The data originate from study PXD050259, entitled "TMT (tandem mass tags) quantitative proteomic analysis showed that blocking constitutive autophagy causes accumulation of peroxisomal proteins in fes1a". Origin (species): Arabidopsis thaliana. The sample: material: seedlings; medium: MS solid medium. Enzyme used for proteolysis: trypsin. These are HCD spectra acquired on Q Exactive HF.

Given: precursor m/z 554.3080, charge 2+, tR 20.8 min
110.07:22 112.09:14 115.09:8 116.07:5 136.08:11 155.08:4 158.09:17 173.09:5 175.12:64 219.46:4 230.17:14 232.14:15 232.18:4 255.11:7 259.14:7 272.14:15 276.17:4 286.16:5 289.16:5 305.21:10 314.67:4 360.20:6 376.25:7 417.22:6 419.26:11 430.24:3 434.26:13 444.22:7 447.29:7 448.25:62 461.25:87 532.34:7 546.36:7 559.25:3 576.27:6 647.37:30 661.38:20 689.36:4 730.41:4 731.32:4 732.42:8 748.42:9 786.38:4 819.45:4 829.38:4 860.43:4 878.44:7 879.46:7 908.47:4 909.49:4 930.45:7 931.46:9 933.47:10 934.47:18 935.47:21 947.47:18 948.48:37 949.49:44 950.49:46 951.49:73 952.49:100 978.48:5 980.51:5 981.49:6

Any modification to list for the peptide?
Yes, specifically a TMTpro tag on the N-terminus.

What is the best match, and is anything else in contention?
* (+304.21)-NLDTANR, 99%

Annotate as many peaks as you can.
{"112.09": "immonium R-NH3", "158.09": "y1-NH3", "175.12": "y1", "272.14": "y2-NH3", "289.16": "y2", "305.21": "tag ion", "360.20": "y3", "419.26": "b1", "444.22": "y4-NH3", "461.25": "y4", "532.34": "b2", "559.25": "y5-NH3", "576.27": "y5", "647.37": "b3", "689.36": "y6", "730.41": "b4-H2O", "748.42": "b4", "819.45": "b5"}